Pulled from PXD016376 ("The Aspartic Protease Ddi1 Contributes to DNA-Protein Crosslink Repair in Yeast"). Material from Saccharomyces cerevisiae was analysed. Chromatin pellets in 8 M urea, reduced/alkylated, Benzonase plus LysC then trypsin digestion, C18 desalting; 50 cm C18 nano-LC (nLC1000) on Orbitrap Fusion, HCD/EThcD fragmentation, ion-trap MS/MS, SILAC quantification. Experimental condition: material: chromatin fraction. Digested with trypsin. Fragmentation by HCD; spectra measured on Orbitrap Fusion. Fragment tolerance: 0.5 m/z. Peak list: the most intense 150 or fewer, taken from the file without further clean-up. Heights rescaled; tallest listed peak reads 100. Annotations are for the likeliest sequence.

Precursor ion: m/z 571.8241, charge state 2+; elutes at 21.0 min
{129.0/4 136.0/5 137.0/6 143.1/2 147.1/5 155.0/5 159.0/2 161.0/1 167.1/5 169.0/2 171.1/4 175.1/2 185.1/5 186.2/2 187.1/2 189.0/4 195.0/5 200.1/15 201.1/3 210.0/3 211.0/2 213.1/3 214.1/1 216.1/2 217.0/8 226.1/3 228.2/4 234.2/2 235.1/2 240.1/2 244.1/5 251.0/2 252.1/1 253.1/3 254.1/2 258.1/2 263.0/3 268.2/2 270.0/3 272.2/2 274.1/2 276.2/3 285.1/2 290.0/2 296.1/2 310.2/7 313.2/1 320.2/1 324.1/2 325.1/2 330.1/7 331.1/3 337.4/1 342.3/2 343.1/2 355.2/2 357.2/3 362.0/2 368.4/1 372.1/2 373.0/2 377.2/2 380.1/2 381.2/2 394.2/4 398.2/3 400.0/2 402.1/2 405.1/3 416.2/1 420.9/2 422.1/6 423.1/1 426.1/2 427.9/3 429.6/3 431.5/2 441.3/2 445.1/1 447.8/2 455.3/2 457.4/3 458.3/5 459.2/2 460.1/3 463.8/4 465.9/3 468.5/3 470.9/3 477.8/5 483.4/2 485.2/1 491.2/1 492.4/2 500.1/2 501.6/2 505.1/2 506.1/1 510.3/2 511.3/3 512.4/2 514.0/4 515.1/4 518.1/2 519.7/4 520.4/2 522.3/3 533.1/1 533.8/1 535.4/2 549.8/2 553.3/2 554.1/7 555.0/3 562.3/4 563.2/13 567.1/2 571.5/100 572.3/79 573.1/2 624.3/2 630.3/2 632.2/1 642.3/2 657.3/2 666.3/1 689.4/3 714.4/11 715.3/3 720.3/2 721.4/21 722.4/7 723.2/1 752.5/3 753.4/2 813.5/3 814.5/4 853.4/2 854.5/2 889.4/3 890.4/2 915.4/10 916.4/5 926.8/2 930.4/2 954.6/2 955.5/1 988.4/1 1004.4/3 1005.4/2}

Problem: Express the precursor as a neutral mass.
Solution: 1141.634 Da, obtained as 2 × (m/z − 1.00728).

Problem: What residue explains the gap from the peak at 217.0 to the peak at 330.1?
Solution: The separation is 113.1, consistent with leucine or isoleucine (L/I) at residue mass 113.1.

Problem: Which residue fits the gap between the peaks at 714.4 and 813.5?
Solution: The gap is 99.1, which matches valine (V), residue mass 99.1.

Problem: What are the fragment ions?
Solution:
  129.0 y1-H2O
  147.1 y1
  189.0 a2
  217.0 b2
  226.1 y2-H2O
  244.1 y2
  330.1 b3
  355.2 y3-NH3
  563.2 precursor-H2O(2+)
  624.3 b7-H2O
  642.3 b7
  657.3 y6
  714.4 y7
  715.3 y7 13C
  813.5 y8

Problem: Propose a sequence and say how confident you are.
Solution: SELVGGVEKPK
P(correct): 99%

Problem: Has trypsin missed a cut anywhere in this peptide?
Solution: Missed sites: 0.

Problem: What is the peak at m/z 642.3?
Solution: The peak at m/z 642.3 is assigned to b7, which represents the first 7 residues (SELVGGV), charge 1+.